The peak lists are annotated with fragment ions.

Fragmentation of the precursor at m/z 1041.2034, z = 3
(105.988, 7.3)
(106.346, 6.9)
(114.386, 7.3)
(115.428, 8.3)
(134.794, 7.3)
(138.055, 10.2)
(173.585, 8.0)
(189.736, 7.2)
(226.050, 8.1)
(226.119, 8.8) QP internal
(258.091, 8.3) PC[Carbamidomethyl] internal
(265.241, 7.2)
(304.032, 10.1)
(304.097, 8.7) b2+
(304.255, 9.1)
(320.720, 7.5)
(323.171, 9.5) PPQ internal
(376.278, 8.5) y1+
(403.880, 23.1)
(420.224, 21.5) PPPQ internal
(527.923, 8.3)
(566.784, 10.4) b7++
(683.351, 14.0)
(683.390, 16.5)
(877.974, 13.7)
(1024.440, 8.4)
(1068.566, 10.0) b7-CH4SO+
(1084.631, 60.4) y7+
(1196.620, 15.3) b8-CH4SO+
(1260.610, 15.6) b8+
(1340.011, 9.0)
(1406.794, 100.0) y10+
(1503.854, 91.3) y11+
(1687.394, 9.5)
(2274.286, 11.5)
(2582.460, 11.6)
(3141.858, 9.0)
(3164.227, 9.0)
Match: [Acetyl]-M[Oxidation]NSQQQK[TMT6plex]QPC[Carbamidomethyl]TPPPQPQQQQVK[TMT6plex]
ID confidence: highly likely, 90%
Modified residues: acetylation on the N-terminus, oxidation on M1, a TMT 6/10/11-plex tag on K7, carbamidomethylation on C10 and a TMT 6/10/11-plex tag on K22
Theoretical neutral mass: 3120.5850 Da
Mass error: +1.1 ppm
Source protein: Cornifin-A (SPRR1A, P35321)
Position in protein: 1-22
Measured neutral mass: 3120.588 Da

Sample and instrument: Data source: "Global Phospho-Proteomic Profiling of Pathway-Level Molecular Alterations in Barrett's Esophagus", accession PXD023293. Organism: Homo sapiens. Experimental condition: material: esophageal biopsy; multiplexed: Barrett's esophagus, paired adjacent normal and non-Barrett's control biopsies. The proteins were cleaved with trypsin. Acquisition instrument: Q Exactive HF-X. Fragment peaks have been charge-reduced to 1+ wherever their charge could be determined.